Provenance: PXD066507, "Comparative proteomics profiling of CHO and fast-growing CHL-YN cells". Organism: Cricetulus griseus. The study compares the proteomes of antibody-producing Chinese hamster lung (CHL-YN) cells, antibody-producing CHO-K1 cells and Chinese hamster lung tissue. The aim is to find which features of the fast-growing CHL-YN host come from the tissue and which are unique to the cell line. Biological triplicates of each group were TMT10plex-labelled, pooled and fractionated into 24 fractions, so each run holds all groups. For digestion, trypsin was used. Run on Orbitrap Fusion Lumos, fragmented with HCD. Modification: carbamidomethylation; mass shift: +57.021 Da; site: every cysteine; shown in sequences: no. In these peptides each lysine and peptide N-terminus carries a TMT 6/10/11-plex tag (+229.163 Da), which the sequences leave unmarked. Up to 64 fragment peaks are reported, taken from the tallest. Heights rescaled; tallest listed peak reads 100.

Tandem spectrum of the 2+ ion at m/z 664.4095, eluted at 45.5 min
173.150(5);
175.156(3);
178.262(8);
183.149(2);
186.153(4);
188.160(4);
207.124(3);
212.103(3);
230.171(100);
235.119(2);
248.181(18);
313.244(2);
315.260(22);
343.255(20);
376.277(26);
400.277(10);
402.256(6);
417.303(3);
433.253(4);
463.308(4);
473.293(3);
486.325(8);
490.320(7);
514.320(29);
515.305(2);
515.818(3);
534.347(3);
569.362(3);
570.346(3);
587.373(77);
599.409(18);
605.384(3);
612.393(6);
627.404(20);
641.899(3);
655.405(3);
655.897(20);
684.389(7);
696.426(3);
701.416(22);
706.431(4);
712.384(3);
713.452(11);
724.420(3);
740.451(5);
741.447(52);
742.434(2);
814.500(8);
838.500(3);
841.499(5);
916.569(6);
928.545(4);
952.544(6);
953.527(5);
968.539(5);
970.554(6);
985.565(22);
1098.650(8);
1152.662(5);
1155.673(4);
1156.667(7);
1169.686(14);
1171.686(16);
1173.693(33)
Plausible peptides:
* VANLNPNK 75%
Observed mass: 1326.804 Da
Fragment annotation:
m/z 376.277: y(1)
m/z 490.320: y(2)
m/z 587.373: y(3)
m/z 701.416: y(4)
m/z 814.500: y(5)
m/z 928.545: y(6)
m/z 400.277: b(2)
m/z 514.320: b(3)
m/z 627.404: b(4)
m/z 741.447: b(5)
m/z 838.500: b(6)
m/z 952.544: b(7)
m/z 473.293: y(2)-NH3
m/z 569.362: y(3)-H2O
m/z 570.346: y(3)-NH3
m/z 684.389: y(4)-NH3
m/z 724.420: b(5)-NH3
m/z 486.325: a(3)
m/z 599.409: a(4)
m/z 713.452: a(5)
m/z 655.405: p-H2O++
m/z 655.897: p-NH3++
m/z 212.103: NP internal
m/z 230.171: tag ion